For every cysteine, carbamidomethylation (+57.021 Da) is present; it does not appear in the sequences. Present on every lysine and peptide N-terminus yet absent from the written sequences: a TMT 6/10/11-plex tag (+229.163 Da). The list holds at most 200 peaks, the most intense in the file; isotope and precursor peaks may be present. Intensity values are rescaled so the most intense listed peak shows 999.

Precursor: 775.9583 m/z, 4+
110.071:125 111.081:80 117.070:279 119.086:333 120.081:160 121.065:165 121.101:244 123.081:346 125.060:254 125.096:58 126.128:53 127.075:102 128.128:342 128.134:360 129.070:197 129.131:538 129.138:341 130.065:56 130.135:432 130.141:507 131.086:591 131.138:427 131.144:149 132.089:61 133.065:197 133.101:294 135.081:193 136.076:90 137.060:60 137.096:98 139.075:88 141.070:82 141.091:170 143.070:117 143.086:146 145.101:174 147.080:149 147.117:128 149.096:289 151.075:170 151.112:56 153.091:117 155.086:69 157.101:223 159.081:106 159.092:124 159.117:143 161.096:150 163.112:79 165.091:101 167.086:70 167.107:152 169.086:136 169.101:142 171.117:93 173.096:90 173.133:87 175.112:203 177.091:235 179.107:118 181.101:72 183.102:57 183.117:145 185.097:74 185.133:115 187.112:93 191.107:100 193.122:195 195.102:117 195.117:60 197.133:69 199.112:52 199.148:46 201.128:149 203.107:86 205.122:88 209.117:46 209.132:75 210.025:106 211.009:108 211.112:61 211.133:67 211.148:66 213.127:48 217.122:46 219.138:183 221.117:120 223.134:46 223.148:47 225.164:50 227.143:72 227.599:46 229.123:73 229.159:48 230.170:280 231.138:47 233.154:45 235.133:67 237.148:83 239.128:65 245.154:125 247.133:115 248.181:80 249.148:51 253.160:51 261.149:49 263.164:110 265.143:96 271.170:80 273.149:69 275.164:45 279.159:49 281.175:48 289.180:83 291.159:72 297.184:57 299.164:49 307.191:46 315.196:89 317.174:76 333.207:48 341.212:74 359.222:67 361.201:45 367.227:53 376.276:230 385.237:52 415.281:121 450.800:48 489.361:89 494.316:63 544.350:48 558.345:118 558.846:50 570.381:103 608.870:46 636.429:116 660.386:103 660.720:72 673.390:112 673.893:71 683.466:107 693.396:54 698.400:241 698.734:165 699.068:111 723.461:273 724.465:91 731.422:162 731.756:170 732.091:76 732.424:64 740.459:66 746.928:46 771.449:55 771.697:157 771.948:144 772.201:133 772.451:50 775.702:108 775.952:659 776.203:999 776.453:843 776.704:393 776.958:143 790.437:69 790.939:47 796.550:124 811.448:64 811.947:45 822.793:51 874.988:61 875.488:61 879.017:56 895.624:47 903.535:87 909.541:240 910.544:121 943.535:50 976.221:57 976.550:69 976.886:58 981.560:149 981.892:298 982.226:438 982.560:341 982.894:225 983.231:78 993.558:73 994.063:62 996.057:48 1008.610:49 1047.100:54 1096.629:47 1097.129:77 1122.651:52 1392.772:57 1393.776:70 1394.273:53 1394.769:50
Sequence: KIEASQTEFEKNVWSFLK, 99%
Mods: only the fixed ones | Matched intensity: 41% | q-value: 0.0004 | From protein: Protein transport protein Sec31A (Sec31a, Q3UPL0) | Species: Mus musculus | Measured neutral mass: 3099.804 Da | Order taken from the database: K1-E3
Ion assignments: 120.08 imm(F), 126.13 reporter ion, 128.13 reporter ion, 128.13 reporter ion, 129.13 reporter ion, 129.14 reporter ion, 130.14 reporter ion, 130.14 reporter ion, 131.14 reporter ion, 131.14 reporter ion, 159.09 imm(W), 230.17 cleaved tag, 376.28 y(1), 415.28 b(3)^2, 450.80 b(4)^2, 489.36 y(2), 494.32 b(5)^2, 558.35 b(6)^2, 558.85 b(6)^2 M+1, 608.87 b(7)^2, 636.43 y(3), 660.39 b(11)^3, 660.72 b(11)^3 M+1, 673.39 b(8)^2, 673.89 b(8)^2 M+1, 698.40 b(12)^3, 698.73 b(12)^3 M+1, 699.07 b(12)^3 M+2, 723.46 y(4), 724.47 y(4) M+1, 731.42 b(13)^3, 731.76 b(13)^3 M+1, 732.09 b(13)^3 M+2, 732.42 b(13)^3 M+3, 740.46 y(8)^2, 746.93 b(9)^2, 771.45 precursor-18^4, 771.70 precursor-17^4, 771.95 precursor-17^4 M+1, 772.20 precursor-17^4 M+2, 772.45 precursor-17^4 M+3, 775.95 precursor^4, 776.20 precursor^4 M+1, 776.45 precursor^4 M+2, 776.70 precursor^4 M+3, 811.45 b(10)^2, 811.95 b(10)^2 M+1, 909.54 y(5), 910.54 y(5) M+1, 981.56 b(11)-17^2, 993.56 y(12)^2, 994.06 y(12)^2 M+1, 1008.61 y(6), 1047.10 b(12)^2, 1096.63 b(13)^2, 1097.13 b(13)^2 M+1, 1122.65 y(7)

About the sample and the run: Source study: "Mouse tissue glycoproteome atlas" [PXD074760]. The sample comes from Mus musculus. Sample details: strain: C57BL/6N; material: small intestine; extract: glycopeptide enriched (ZIC-HILIC); sex: 5 male and 5 female mice plus pooled reference in one TMT set. The enzyme used for digestion was trypsin. The fragmentation method was HCD, and the measurements were made on Orbitrap Exploris 240.